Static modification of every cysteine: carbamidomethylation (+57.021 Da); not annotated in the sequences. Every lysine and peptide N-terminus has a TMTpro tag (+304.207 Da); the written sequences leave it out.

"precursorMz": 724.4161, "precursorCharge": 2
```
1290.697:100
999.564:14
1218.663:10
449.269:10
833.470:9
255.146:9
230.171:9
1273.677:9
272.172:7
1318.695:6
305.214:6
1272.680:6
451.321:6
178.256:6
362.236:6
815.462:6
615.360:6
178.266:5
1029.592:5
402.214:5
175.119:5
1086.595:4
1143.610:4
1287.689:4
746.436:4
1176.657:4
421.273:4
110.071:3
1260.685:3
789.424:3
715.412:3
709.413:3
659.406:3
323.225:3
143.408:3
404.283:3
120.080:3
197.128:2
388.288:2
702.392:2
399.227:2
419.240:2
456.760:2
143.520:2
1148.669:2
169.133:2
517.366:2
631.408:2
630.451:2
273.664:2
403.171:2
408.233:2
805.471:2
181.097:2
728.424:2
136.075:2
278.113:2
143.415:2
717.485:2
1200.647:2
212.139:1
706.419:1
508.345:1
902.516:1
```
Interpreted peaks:
| m/z | ion |
|---|---|
| 175.119 | y1 +R |
| 272.172 | y2 +P |
| 419.240 | y3 +F |
| 615.360 | y5 +PV |
| 702.392 | y6 +S |
| 789.424 | y7 +S |
| 902.516 | y8 +L |
| 999.564 | y9 +P |
| 1086.595 | y10 +S |
| 362.236 | b1 +G |
| 449.269 | b2 +S |
| 659.406 | b4 +PL |
| 746.436 | b5 +S |
| 833.470 | b6 +S |
| 1029.592 | b8 +PV |
| 1176.657 | b9 +F |
| 255.146 | y2-NH3 |
| 402.214 | y3-NH3 |
| 728.424 | b5-H2O |
| 815.462 | b6-H2O |
| 421.273 | a2 |
| 631.408 | a4 |
| 805.471 | a6 |
| 1148.669 | a9 |
| 715.412 | parent-H2O 2+ |
| 120.080 | imm F |
| 305.214 | intact tag |
Candidate: GSPLSSPVFPR
Est. probability: 0.99
Also possible: none
Mods: only the fixed ones | Precursor error: +1.4 ppm | Share of listed intensity explained: 36% | Bond coverage: 9 of 10 | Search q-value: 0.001 | Source protein: Desmin (Des, P31001) | Protein positions: 27-37 | Protein's organism: Mus musculus | Peptide ends: one end was not made by the enzyme | Order taken from the database: P7-V8

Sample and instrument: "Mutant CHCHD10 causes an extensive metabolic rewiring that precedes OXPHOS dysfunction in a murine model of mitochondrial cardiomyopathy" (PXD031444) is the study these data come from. Species: Mus musculus. Recorded for this sample: material: heart. The digestion used trypsin. Setup: Orbitrap Fusion Lumos, HCD.